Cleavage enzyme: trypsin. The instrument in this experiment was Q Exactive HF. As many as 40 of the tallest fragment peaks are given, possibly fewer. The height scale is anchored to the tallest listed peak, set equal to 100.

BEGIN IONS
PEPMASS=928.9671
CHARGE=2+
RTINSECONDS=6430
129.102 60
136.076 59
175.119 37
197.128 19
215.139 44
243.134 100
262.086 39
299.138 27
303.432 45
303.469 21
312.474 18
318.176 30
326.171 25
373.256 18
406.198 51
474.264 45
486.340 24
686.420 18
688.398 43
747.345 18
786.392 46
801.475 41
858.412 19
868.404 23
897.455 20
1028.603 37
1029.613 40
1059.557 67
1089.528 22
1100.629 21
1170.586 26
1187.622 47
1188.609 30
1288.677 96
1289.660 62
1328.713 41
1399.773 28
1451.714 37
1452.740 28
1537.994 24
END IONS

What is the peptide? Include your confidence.
LEYYTQEELSDIVVR
Assignment confidence: high

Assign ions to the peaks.
- b2, 243.134
- y11, 1288.677
- y9, 1059.557
- immonium Y, 136.076
- b3, 406.198
- y10, 1187.622
- a2, 215.139
- y6, 688.398
- y7, 801.475
- y1, 175.119
- y4, 486.340
- y3, 373.256

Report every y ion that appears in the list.
y1, y3, y4, y6, y7, y9, y10 and y11.

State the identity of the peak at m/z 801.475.
The identity of the m/z 801.475 peak is y7: the last 7 residues (LSDIVVR), charge 1+.

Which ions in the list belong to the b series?
b2 and b3.